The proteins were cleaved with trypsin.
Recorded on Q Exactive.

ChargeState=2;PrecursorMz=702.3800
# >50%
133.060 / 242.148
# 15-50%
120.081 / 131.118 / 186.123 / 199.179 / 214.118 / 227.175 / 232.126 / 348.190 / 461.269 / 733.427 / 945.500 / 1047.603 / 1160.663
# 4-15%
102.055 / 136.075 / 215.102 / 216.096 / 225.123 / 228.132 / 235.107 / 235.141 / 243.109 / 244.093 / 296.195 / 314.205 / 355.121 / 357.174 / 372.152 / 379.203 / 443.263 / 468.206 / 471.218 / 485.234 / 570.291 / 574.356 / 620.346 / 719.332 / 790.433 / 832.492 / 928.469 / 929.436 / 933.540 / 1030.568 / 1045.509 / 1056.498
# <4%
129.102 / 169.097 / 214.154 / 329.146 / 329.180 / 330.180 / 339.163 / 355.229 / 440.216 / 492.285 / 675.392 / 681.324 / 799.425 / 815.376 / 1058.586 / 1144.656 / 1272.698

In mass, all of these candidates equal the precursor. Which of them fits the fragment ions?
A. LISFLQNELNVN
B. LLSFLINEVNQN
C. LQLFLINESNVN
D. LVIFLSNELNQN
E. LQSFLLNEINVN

LISFLQNELNVN, candidate A. Counting the matched b and y ions gives 8 for A, 5 for B, 5 for C, 1 for D and 6 for E.

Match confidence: high, 99%
Peak identities: 102.06: imm(E); 120.08: imm(F); 133.06: y1; 199.18: a2; 214.12: y2-H2O; 214.15: internal LQ-CO; 215.10: y2-NH3; 216.10: internal NE-CO; 227.18: b2; 228.13: internal LN; 232.13: y2; 235.11: internal SF; 242.15: internal LQ; 243.11: internal QN; 244.09: internal NE; 296.20: b3-H2O; 314.21: b3; 329.15: y3-NH3; 330.18: internal ISF-H2O; 339.16: internal NEL-H2O; 348.19: internal ISF; 357.17: internal NEL; 372.15: internal QNE; 443.26: b4-H2O; 461.27: b4; 471.22: internal NELN; 485.23: internal LQNE; 570.29: y5-H2O; 574.36: b5; 799.43: b7-NH3; 928.47: b8-NH3; 945.50: b8; 1058.59: b9